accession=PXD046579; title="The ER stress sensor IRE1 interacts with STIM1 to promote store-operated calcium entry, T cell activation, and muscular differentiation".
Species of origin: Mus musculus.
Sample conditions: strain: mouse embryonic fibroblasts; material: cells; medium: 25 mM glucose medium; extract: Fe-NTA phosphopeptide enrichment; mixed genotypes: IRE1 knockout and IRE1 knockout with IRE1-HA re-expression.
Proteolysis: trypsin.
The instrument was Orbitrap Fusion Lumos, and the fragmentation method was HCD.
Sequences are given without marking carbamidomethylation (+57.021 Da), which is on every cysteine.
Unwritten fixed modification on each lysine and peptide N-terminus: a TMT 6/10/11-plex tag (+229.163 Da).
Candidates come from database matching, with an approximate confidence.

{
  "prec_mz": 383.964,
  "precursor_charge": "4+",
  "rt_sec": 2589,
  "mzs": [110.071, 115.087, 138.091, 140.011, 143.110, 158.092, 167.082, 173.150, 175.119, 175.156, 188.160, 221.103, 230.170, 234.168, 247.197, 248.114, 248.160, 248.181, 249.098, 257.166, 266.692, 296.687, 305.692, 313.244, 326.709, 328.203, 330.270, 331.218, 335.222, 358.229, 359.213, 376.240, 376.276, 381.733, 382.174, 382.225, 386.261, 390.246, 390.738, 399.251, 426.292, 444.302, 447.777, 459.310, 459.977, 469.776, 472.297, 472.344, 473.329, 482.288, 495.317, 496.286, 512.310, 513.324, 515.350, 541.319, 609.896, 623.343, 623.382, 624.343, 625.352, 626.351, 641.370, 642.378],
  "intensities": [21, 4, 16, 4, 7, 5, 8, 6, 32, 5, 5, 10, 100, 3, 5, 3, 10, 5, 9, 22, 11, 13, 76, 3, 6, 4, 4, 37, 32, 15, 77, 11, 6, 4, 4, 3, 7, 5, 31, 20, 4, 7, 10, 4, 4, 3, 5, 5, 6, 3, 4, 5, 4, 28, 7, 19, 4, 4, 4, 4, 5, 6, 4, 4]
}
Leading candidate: ELS(ph)PQHKR
How sure: secure
Modified residues: phosphorylation on S3 | Formula: C58[13C]8H112N17[15N]2O20P | Calculated mass: 1531.8278 Da | Neutral mass: 1531.827 Da | Order not shown by the fragments: none
Fragment annotation: 110.07 (imm(H)); 158.09 (y(1)-NH3); 175.12 (y(1)); 230.17 (cleaved tag); 266.69 (y(2)++); 326.71 (y(3)-NH3++); 331.22 (a(1)); 335.22 (y(3)++); 359.21 (b(1)); 390.74 (y(4)-NH3++); 399.25 (y(4)++); 444.30 (a(2)); 447.78 (y(5)++); 472.30 (b(2)); 482.29 (y(6)-H3PO4++); 515.35 (y(2)-NH3); 541.32 (b(3)-H3PO4); 623.38 (int(QHK))